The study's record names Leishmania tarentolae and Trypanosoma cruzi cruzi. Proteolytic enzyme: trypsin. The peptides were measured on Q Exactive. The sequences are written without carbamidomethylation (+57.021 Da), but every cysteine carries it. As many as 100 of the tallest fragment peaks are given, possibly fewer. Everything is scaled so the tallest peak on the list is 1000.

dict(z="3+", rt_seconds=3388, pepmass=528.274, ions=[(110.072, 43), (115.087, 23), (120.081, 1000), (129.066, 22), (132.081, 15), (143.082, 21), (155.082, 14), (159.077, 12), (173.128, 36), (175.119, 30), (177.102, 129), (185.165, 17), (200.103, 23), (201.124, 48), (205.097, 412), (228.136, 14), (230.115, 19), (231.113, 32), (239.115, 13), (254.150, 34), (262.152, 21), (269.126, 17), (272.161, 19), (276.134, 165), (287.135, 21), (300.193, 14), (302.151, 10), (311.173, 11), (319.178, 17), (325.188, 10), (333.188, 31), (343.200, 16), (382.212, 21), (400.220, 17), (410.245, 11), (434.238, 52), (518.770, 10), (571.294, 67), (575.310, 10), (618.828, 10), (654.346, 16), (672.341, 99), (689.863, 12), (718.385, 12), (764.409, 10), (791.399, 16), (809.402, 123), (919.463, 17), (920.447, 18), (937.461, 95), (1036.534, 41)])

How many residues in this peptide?
It has 15 residues.

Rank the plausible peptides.
FGAASLVQHTHTASR (high)

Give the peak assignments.
175.12 -> y_1 +R; 262.15 -> y_2 +S; 333.19 -> y_3 +A; 434.24 -> y_4 +T; 571.29 -> y_5 +H; 672.34 -> y_6 +T; 809.40 -> y_7 +H; 937.46 -> y_8 +Q; 1036.53 -> y_9 +V; 518.77 -> y_9 2+; 575.31 -> y_10 2+ +L; 618.83 -> y_11 2+ +S; 654.35 -> y_12 2+ +A; 689.86 -> y_13 2+ +A; 205.10 -> b_2 +FG; 276.13 -> b_3 +A; 791.40 -> y_7-H2O; 177.10 -> a_2; 115.09 -> int. AA-CO; 129.07 -> int. GA; 143.08 -> int. AA; 159.08 -> int. AS; 173.13 -> int. SL-CO; 200.10 -> int. GAA; 201.12 -> int. SL; 228.14 -> int. VQ; 230.12 -> int. AAS; 239.12 -> int. HT; 254.15 -> int. ASL-H2O; 272.16 -> int. ASL; 287.14 -> int. GAAS; 300.19 -> int. SLV; 343.20 -> int. AASL; 110.07 -> immonium H; 120.08 -> immonium F

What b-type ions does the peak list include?
b2 and b3.

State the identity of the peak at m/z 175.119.
The signal at m/z 175.119 is annotated y_1: the last residue (R), charge 1+.

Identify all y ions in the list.
y1, y2, y3, y4, y5, y6, y7, y8, y9, y10, y11, y12 and y13.

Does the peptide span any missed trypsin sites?
None present.